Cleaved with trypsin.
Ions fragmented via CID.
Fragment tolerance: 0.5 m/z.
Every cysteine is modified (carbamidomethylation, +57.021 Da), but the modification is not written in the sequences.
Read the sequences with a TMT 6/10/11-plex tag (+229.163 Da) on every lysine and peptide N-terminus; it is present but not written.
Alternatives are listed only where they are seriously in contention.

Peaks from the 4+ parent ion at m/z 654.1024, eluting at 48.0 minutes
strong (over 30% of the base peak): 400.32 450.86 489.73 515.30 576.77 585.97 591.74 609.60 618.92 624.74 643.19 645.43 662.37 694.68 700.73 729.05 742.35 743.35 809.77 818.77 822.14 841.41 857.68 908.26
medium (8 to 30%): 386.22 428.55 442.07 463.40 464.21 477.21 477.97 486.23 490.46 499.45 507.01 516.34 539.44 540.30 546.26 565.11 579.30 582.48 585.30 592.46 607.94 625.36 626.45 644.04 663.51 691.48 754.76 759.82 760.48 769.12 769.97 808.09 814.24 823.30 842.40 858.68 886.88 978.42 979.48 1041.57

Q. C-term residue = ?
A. Arginine, i.e. R.

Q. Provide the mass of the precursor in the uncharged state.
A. Neutral mass: 2612.380 Da; formula: (m/z − 1.00728) × 4.

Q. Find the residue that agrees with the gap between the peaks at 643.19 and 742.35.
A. Observed difference: 99.16. Matching residue: valine (V). Residue mass: 99.07.

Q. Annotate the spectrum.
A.
515.30: y4
643.19: y5 +Q
742.35: y6 +V
841.41: y7 +V
978.42: y8 +H
489.73: y8(2+)
539.44: y9(2+) +V
607.94: y10(2+) +H
729.05: y12(2+) +IE
822.14: y13(2+) +W
857.68: y14(2+) +A
908.26: y15(2+) +T
499.45: b3 +IVG
662.37: b4 +Y
400.32: b5(2+) +H
450.86: b6(2+) +T
579.30: b8(2+) +AW
769.12: b11(2+) +IEH
818.77: b12(2+) +V
886.88: b13(2+) +H
591.74: b13(3+)
691.48: b10-18(2+)
486.23: b7(2+) or y12(3+)
700.73: b10(2+) or b16(3+)
516.34: y4 M+1
644.04: y5 M+1
743.35: y6 M+1
842.40: y7 M+1
979.48: y8 M+1

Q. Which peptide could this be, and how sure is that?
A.
  IVGYHTAWIEHVHVVQPQDR	confident

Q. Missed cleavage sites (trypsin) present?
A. Count: 0.

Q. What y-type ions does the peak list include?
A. y4, y5, y6, y7, y8, y9, y10, y12, y13, y14 and y15.